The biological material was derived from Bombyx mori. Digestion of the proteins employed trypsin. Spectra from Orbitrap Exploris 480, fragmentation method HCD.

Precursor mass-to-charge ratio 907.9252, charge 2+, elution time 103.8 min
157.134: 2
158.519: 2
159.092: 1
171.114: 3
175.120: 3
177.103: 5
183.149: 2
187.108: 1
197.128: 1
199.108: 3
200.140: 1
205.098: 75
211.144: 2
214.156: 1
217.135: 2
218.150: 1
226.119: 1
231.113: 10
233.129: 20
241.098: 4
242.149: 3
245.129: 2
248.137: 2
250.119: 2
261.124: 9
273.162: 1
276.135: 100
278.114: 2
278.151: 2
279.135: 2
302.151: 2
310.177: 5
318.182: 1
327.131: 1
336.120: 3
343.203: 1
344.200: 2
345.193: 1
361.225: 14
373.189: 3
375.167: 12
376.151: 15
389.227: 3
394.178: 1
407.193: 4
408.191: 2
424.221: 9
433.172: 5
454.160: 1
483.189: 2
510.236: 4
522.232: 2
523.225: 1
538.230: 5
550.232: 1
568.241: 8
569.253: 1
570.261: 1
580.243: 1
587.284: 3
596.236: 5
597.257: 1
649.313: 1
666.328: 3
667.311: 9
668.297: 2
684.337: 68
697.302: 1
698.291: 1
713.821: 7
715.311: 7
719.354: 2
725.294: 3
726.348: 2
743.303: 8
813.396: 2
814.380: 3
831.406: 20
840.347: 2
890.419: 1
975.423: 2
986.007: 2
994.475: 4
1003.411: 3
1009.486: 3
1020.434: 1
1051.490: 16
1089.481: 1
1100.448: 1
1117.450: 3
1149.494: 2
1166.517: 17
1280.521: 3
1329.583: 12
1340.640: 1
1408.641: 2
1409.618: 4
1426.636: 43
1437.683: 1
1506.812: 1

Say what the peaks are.
- y2, 310.177
- y3, 424.221
- y4, 587.284
- y5, 684.337
- y6, 831.406
- y7, 994.475
- y8, 1051.490
- y9, 1166.517
- y10, 1329.583
- y11, 1426.636
- y11²⁺, 713.821
- b2, 205.098
- b3, 276.135
- y3-NH3, 407.193
- y4-NH3, 570.261
- y5-NH3, 667.311
- y6-NH3, 814.380
- y9-NH3, 1149.494
- y11-NH3, 1409.618
- a2, 177.103
- a3, 248.137
- internal LP-CO, 183.149
- internal LP, 211.144
- internal FP-CO, 217.135
- internal PY-CO, 233.129
- internal GAL, 242.149
- internal FP, 245.129
- internal YN-CO, 250.119
- internal PY, 261.124
- internal YN, 278.114
- internal YN[Deamidated]G, 336.120
- internal PYN, 375.167
- internal PYN[Deamidated], 376.151
- internal YFP, 408.191
- internal PYN[Deamidated]G, 433.172
- internal N[Deamidated]GYF, 483.189
- internal FPYN, 522.232
- internal PYNY, 538.230
- internal PYN[Deamidated]GY, 596.236
- internal PYN[Deamidated]GYF, 743.303

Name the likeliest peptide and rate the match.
{"FGALPYN[Deamidated]GYFPYNYK": "secure"}

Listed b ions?
b2 and b3.

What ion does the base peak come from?
m/z 276.135 represents b3, namely the first 3 residues (FGA), charge 1+.

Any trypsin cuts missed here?
None were missed.

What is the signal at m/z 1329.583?
You are looking at y10 at m/z 1329.583, which corresponds to the last 10 residues (YNGYFPYNYK), charge 1+.